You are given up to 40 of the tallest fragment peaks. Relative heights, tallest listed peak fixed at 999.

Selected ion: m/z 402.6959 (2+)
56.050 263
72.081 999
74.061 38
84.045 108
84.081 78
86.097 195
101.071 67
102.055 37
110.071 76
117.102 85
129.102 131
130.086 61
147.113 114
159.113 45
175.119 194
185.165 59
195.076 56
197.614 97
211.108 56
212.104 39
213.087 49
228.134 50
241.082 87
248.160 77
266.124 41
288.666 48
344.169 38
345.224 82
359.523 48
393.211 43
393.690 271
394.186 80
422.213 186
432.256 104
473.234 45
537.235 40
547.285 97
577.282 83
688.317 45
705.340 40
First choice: QEDSGLR
How sure: 0.95
Close rivals: none found
PTMs: none
Theoretical neutral mass: 803.3773 Da
Error: -0.1 ppm
Explained intensity: 30%
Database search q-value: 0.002
Source protein: Lipid droplet-regulating VLDL assembly factor AUP1 (AUP1, Q3ZC65)
Organism: Bos taurus
Residues whose order the peaks leave open: Q1-E2, G5-L6
Ion assignments: 175.119 (y1) | 345.224 (y3) | 432.256 (y4) | 547.285 (y5) | 241.082 (b2-NH3) | 101.071 (a1) | 393.690 (precursor-H2O(2+)) | 394.186 (precursor-NH3(2+)) | 84.045 (immonium E-H2O) | 86.097 (immonium L/I) | 102.055 (immonium E)

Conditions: This sample is of Bos taurus origin. Sample conditions: strain: German Holstein; material: kidney cortex and medulla; medium: total mixed ration, 15% crude protein. Digested with trypsin. The measurements were made on Q Exactive HF.